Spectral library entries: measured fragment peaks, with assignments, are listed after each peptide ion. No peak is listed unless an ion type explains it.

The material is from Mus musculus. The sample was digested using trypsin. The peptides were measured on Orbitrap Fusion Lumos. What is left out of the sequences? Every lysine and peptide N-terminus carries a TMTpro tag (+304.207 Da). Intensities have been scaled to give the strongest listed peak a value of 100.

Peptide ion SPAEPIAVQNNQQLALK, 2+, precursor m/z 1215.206
183.1492=4.5 <internal PI-CO>
211.1442=8.3 <internal PI>
282.1814=8.8 <internal PIA>
298.1402=10.8 <internal PAE>
305.2143=18.4 <tag ion>
364.2520=17.0 <a1>
371.1669=5.1 <internal NQQ>
381.2499=7.4 <internal PIAV>
392.2462=100.0 <b1>
451.3197=71.9 <y1>
485.2093=5.9 <internal QNNQ>
532.3431=6.0 <a3>
560.3367=37.2 <b3>
564.4037=35.7 <y2>
635.4405=50.0 <y3>
661.3842=18.4 <a4>
689.3792=98.0 <b4>
748.5267=21.2 <y4>
786.4290=10.6 <b5>
859.5552=7.5 <y5-NH3>
871.5179=10.0 <a6>
876.5829=7.0 <y5>
899.5178=28.5 <b6>
970.5510=28.2 <b7>
1069.6210=24.0 <b8>
1118.6885=5.6 <y7>
1197.6833=7.5 <b9>
1232.7216=10.1 <y8>
1360.7848=12.3 <y9>
Posterior probability: 0.99

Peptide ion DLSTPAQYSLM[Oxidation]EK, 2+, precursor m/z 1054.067
297.1549=21.1 <internal PAQ>
305.2141=29.2 <tag ion>
420.2412=100.0 <b1>
450.1948=6.4 <internal AQYS>
451.3192=58.8 <y1>
505.3281=11.9 <a2>
533.3252=52.7 <b2>
580.3609=30.2 <y2>
592.3600=8.7 <a3>
602.3447=8.8 <b3-H2O>
620.3565=54.7 <b3>
663.4001=36.5 <y3-CH4SO>
693.4084=16.9 <a4>
703.3942=21.6 <b4-H2O>
721.4048=75.2 <b4>
727.3983=14.3 <y3>
776.4813=12.2 <y4-CH4SO>
840.4784=6.8 <y4>
863.5146=29.6 <y5-CH4SO>
889.4960=24.9 <b6>
927.5149=9.7 <y5>
1017.5536=29.4 <b7>
1022.0692=11.2 <parent-CH4SO²⁺>
1026.5769=22.6 <y6-CH4SO>
1180.6139=17.6 <b8>
1267.6478=9.8 <b9>
1322.7267=24.4 <y9-CH4SO>
1380.7383=10.7 <b10>
1386.7144=11.3 <y9>
Posterior probability: 0.99